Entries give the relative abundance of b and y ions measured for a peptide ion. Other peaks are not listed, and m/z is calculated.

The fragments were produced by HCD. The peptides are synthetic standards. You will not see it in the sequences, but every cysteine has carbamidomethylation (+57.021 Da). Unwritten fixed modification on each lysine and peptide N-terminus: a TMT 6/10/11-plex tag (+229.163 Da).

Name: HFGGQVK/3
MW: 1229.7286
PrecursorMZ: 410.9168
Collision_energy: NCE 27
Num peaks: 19
184.118 3 b1++
238.176 4 y2++
257.652 10 b2++
286.163 25 b3++
302.205 2 y3++
314.674 21 b4++
367.229 45 b1
376.276 100 y1
378.703 71 b5++
428.237 9 b6++
432.761 2 y6++
475.344 64 y2
514.298 10 b2
571.319 9 b3
603.403 6 y3
628.340 21 b4
660.424 7 y4
717.446 6 y5
756.399 16 b5

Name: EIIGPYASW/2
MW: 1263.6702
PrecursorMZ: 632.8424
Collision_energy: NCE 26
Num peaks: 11
205.097 80 y1
292.129 57 y2
359.213 4 b1
472.297 16 b2
585.381 45 b3
642.402 73 b4
680.304 4 y6
739.455 4 b5
902.518 66 b6
973.556 100 b7
1060.588 95 b8

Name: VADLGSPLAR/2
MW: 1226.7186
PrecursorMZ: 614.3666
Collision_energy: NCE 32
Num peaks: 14
175.119 54 y1
329.239 28 b1
400.276 9 b2
456.293 8 y4
515.303 81 b3
600.346 17 y6
628.387 10 b4
685.408 17 b5
713.430 100 y7
772.440 52 b6
828.457 13 y8
899.495 48 y9
982.577 17 b8
1053.614 25 b9

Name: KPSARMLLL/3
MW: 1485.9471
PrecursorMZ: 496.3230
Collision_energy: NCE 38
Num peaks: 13
132.102 18 y1
245.186 16 y2
294.218 71 b1++
386.260 7 b3++
421.779 12 b4++
499.829 10 b5++
565.349 5 b6++
587.428 8 b1
621.891 12 b7++
678.434 7 b8++
716.449 5 y6
803.481 5 y7
900.534 100 y8

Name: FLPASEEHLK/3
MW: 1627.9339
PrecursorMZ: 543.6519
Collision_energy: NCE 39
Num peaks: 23
313.713 37 y3++
376.276 87 y1
377.239 24 b1
378.234 9 y4++
442.756 2 y5++
486.272 5 y6++
489.360 100 y2
490.323 64 b2
521.790 1 y7++
570.317 13 y8++
570.798 19 b8++
587.375 3 b3
626.419 26 y3
626.859 4 y9++
658.413 24 b4
745.445 15 b5
755.461 7 y4
874.487 24 b6
884.504 2 y5
971.536 2 y6
1003.530 31 b7
1042.573 2 y7
1139.626 3 y8

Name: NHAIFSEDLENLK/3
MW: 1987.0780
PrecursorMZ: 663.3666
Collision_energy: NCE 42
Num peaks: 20
241.140 69 b2++
276.658 86 b3++
333.200 35 b4++
344.213 24 b1
376.276 81 y1
406.734 9 b5++
450.250 5 b6++
481.272 78 b2
489.360 30 y2
552.309 100 b3
572.285 15 b8++
603.403 36 y3
665.393 42 b4
732.445 22 y4
812.462 11 b5
845.529 5 y5
899.494 3 b6
960.556 3 y6
1089.599 2 y7
1143.563 9 b8

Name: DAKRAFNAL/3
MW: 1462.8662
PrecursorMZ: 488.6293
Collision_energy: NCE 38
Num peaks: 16
132.102 60 y1
203.139 32 y2
317.182 5 y3
345.197 77 b1
346.198 10 y6++
387.250 62 b3++
416.234 12 b2
465.300 10 b4++
500.819 8 b5++
524.827 2 y7++
535.287 5 y5
560.345 100 y8++
574.353 27 b6++
631.375 30 b7++
666.893 8 b8++
691.389 2 y6

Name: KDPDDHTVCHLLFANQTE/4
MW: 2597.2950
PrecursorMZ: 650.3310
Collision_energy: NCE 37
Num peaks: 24
148.060 45 y1
249.108 40 y2
294.218 7 b1++
351.731 100 b2++
389.545 4 b6+++
423.228 9 b7+++
456.250 5 b8+++
457.771 27 b4++
509.594 27 b9+++
515.284 53 b5++
555.280 89 b10+++
583.814 15 b6++
587.428 10 b1
592.975 49 b11+++
630.670 29 b12+++
634.338 16 b7++
679.692 6 b13+++
683.872 30 b8++
702.455 18 b2
741.386 5 b15+++
763.887 38 b9++
832.417 12 b10++
914.535 3 b4
1029.562 4 b5

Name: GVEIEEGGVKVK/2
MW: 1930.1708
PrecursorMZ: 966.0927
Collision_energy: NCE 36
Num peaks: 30
287.192 31 b1
376.276 65 y1
386.260 41 b2
475.344 28 y2
515.303 100 b3
523.360 19 y6++
587.882 13 y7++
628.387 38 b4
652.403 6 y8++
708.945 12 y9++
728.924 43 b10++
757.429 50 b5
773.466 8 y10++
778.458 24 b11++
823.000 6 y11++
832.602 38 y3
886.472 43 b6
931.670 10 y4
943.493 15 b7
988.692 16 y5
1000.515 24 b8
1045.713 63 y6
1099.583 26 b9
1174.756 36 y7
1303.799 45 y8
1416.883 26 y9
1456.841 24 b10
1545.925 22 y10
1555.910 16 b11
1644.994 4 y11

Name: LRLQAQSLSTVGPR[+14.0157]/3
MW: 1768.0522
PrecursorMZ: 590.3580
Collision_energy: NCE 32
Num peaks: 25
172.108 21 y3++
189.135 27 y1
250.181 19 b2++
286.187 10 y2
306.723 7 b3++
343.209 34 y3
343.254 6 b1
370.753 16 b4++
406.271 17 b5++
442.277 27 y4
470.301 42 b6++
513.817 44 b7++
543.325 28 y5
570.359 50 b8++
612.439 7 b3
613.875 37 b9++
630.357 100 y6
664.398 54 b10++
713.933 23 b11++
742.443 49 b12++
743.441 46 y7
830.473 47 y8
958.532 11 y9
1026.626 6 b7
1029.569 6 y10